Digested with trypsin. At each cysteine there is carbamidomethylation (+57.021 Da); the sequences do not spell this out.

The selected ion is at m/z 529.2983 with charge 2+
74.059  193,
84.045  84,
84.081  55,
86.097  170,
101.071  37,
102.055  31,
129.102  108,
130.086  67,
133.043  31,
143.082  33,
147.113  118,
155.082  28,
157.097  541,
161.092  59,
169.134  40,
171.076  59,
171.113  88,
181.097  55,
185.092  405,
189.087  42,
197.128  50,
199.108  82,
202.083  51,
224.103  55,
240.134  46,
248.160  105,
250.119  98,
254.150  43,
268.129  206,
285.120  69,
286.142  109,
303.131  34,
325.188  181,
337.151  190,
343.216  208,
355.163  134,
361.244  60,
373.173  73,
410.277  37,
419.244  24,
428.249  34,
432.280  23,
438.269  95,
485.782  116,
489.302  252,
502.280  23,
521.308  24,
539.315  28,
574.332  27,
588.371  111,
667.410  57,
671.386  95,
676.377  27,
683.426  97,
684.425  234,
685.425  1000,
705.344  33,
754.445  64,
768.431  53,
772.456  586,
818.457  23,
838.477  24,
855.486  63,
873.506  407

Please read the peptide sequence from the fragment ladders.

Taking the precursor at m/z 529.2983 with its charge of 2+, we get a neutral mass of 1056.582 Da.

y-ion ladder, read starting at the C-terminus, from H2O plus a proton (19.018):
y1 147.113: +128.095 = K
y2 248.160: +101.047 = T
y3 361.244: +113.084 = L/I
y4 432.280: +71.036 = A
y5 489.302: +57.022 = G
y6 588.371: +99.069 = V
y7 685.425: +97.054 = P
y8 772.456: +87.031 = S
y9 873.506: +101.050 = T
What remains between the final y ion and the whole peptide (MH+)? 184.08 = a gap that may be P + S (this step gives no order)

Take a proton (1.007) as the start and read the b series from the N-terminus:
b2 185.092: +184.085 = a gap that may be P + S (this step gives no order)
b3 286.142: +101.050 = T
b4 373.173: +87.031 = S

So far the sequence reads (184.085 Da)TSPVGALTK, with masses in place of the unread parts. Any L could be I.

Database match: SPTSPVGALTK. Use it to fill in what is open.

184.085 = SP (calculated 184.085)
Peptide mass: 1056.582 Da (calculated).

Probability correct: 99%
Assigned peaks: 685.425 -> y7, 772.456 -> y8, 157.097 -> a2, 873.506 -> y9, 185.092 -> b2, 489.302 -> y5, 343.216 -> y7^2, 268.129 -> b3-H2O, 74.059 -> immonium T, 325.188 -> int(PVGA), 86.097 -> immonium L/I, 355.163 -> b4-H2O, 147.113 -> y1, 485.782 -> y10^2, 588.371 -> y6, 286.142 -> b3, 129.102 -> y1-H2O, 248.160 -> y2, 438.269 -> int(PVGAL), 171.113 -> int(PT-CO), 199.108 -> int(PT), 373.173 -> b4, 130.086 -> y1-NH3, 754.445 -> y8-H2O, 855.486 -> y9-H2O, 361.244 -> y3, 161.092 -> int(TS-CO), 171.076 -> int(TS-H2O), 667.410 -> y7-H2O, 181.097 -> int(PT-H2O), 84.081 -> immonium K-NH3, 197.128 -> int(PV), 254.150 -> int(PVG), 189.087 -> int(TS), 169.134 -> int(PV-CO), 428.249 -> y9-H2O^2, 539.315 -> int(PVGALT), 432.280 -> y4